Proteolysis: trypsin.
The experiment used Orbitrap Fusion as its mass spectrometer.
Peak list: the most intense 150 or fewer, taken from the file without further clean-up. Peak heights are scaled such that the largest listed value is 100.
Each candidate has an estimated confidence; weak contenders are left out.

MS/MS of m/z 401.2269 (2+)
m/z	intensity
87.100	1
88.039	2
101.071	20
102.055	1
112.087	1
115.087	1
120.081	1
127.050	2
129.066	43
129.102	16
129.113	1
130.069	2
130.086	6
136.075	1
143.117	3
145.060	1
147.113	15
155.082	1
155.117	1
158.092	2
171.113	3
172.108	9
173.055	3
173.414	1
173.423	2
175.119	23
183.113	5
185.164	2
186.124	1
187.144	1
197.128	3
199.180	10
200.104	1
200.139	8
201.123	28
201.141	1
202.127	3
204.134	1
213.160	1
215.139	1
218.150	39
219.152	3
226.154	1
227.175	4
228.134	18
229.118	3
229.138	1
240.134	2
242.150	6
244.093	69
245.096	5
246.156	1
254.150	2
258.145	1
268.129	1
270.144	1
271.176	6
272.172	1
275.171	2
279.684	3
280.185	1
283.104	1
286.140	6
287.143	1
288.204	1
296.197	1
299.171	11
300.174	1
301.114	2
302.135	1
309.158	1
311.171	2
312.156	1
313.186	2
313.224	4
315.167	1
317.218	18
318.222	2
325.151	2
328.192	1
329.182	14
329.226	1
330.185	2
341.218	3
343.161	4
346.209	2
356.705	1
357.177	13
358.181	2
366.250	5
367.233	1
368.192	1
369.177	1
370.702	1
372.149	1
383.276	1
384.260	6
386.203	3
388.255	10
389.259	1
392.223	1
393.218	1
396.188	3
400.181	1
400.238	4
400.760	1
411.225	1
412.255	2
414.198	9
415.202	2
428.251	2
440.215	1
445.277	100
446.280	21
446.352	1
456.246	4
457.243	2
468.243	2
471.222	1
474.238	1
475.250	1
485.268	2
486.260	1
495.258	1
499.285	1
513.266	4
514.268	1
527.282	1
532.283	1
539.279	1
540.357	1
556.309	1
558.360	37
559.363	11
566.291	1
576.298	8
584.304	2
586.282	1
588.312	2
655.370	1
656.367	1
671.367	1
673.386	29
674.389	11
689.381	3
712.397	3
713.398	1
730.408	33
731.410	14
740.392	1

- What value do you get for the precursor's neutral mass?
  800.439 Da, calculated as (m/z − 1.00728) × 2.

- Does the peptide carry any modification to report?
  Nope.

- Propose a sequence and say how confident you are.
  AGDIGAVAK
Certainty: secure

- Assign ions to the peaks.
  88.039 immonium D; 101.071 a2; 129.066 b2; 129.102 y1-H2O; 130.069 b2+i; 130.086 y1-NH3; 143.117 IG-CO internal; 145.060 GD-CO internal; 147.113 y1; 171.113 IG internal; 173.055 GD internal; 200.139 y2-H2O; 201.123 y2-NH3; 201.141 y2-H2O+i; 202.127 y2-NH3+i; 218.150 y2; 219.152 y2+i; 228.134 GAV internal; 229.118 DI internal; 229.138 GAV internal+i; 242.150 IGA internal; 244.093 b3; 245.096 b3+i; 279.684 y6(2+); 280.185 y6(2+)+i; 286.140 GDI internal; 287.143 GDI internal+i; 299.171 GAVA internal; 300.174 GAVA internal+i; 317.218 y3; 318.222 y3+i; 328.192 y7-H2O(2+); 329.182 a4; 330.185 a4+i; 341.218 IGAV internal; 343.161 GDIG internal; 356.705 y8-H2O(2+); 357.177 b4; 358.181 b4+i; 386.203 a5; 388.255 y4; 389.259 y4+i; 392.223 p-H2O(2+); 396.188 b5-H2O; 414.198 b5; 415.202 b5+i; 428.251 y5-NH3; 445.277 y5; 446.280 y5+i; 556.309 a7; 558.360 y6; 559.363 y6+i; 566.291 b7-H2O; 584.304 b7; 655.370 y7-H2O; 656.367 y7-NH3; 673.386 y7; 674.389 y7+i; 712.397 y8-H2O; 713.398 y8-H2O+i; 730.408 y8; 731.410 y8+i